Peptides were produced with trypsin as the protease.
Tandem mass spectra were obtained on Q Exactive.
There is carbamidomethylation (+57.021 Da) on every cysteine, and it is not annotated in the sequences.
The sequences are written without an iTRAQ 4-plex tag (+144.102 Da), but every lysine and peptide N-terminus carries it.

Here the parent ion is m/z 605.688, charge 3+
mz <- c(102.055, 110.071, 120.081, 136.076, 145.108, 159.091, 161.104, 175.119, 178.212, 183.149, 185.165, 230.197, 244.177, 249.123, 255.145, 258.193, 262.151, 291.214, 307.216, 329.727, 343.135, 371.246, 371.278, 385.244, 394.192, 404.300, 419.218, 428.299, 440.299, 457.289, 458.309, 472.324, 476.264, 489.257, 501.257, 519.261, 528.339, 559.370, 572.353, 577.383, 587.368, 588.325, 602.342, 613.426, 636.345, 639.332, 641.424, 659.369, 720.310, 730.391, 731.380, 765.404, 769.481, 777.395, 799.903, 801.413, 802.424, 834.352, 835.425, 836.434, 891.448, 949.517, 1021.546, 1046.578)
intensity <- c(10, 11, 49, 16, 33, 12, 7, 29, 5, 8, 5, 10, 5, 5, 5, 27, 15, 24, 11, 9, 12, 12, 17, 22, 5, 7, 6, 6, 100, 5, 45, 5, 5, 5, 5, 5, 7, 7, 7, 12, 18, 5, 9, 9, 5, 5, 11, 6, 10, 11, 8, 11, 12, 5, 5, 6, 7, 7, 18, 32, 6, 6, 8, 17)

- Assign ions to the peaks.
  145.11 -> tag ion | 836.43 -> y6 | 175.12 -> y1 | 385.24 -> b5 2+ | 1046.58 -> y8 | 136.08 -> immonium Y | 769.48 -> b5 | 159.09 -> immonium W | 641.42 -> b4 | 765.40 -> y5 | 613.43 -> a4 | 602.34 -> y4 | 528.34 -> b3 | 949.52 -> y7 | 489.26 -> y3

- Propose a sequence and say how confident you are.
  RLNLQPLAYLWQR
How sure: 0.98

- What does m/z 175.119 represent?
  It is y1 at m/z 175.119: the last residue (R), charge 1+.